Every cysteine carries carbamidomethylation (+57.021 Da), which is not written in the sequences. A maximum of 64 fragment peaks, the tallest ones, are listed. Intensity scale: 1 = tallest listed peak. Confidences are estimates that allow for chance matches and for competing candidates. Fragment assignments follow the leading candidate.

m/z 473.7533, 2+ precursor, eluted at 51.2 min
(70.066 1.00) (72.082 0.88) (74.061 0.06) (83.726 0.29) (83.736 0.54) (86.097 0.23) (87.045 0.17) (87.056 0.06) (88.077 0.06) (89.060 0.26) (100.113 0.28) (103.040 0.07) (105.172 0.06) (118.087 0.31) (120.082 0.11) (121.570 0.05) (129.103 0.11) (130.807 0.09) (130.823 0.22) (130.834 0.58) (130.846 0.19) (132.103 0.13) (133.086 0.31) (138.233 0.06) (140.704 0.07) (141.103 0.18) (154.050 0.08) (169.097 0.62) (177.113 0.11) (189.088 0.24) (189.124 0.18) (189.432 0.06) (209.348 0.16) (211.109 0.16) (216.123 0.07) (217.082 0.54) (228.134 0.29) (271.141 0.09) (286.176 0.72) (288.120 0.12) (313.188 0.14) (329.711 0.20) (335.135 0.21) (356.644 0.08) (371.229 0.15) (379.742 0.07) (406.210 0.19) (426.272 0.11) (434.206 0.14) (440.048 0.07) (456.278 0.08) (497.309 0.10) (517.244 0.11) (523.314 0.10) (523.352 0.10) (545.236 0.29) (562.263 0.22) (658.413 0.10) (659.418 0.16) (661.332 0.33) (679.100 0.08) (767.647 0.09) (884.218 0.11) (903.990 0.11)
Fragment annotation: [(118.087, "y1 +V"), (189.124, "y2 +A"), (286.176, "y3 +P"), (228.134, "b2 +VQ"), (562.263, "b5 +YGN"), (661.332, "b6 +V"), (211.109, "b2-NH3"), (545.236, "b5-NH3"), (271.141, "internal GNV"), (335.135, "internal YGN"), (434.206, "internal YGNV"), (70.066, "Imm-P"), (72.082, "Imm-V"), (87.056, "Imm-N")]
Assignment: VQYGNVPAV [near certain, 98%]
Mods: none
Calculated monoisotopic mass: 945.4920 Da
Precursor error: +0.1 ppm
Matched intensity: 37%
Backbone bonds with an ion: 5 of 8
Precursor neutral mass: 945.492 Da
Stretches of unproven order: V1-Q2, Y3-N5

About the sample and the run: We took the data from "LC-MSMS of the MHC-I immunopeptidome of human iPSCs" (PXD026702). In terms of species, the sample is from Homo sapiens. These are peptides measured without any protease digest. Acquisition was done on Q Exactive HF.